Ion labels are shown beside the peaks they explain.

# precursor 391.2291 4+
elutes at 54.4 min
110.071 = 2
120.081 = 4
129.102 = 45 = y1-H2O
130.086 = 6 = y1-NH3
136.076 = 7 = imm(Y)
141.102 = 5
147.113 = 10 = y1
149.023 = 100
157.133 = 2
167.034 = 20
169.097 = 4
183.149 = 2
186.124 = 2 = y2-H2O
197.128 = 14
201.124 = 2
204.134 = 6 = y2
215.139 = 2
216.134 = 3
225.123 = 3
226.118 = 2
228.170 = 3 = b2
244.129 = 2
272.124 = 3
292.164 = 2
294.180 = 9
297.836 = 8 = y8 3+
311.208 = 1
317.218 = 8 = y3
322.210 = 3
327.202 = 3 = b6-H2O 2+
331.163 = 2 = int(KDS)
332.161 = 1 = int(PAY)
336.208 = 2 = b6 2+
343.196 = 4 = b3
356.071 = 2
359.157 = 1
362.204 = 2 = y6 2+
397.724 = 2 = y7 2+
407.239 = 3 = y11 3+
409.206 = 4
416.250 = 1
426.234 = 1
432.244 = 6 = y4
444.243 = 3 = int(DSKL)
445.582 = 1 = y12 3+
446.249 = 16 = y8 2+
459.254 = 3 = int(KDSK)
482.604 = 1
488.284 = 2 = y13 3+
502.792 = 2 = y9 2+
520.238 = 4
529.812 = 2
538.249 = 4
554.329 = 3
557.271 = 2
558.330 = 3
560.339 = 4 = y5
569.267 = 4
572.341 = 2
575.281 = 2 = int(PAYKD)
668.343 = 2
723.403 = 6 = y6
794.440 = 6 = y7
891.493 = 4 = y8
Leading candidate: VKDSKLPAYKDLGK (99%)
Elemental formula: C71H120N18O21
Monoisotopic mass: 1560.8875 Da
Species: Homo sapiens
Observed mass: 1560.887 Da

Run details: Species in the dataset: Homo sapiens and Mus musculus. Digest: trypsin. Instrument for these spectra: Q Exactive.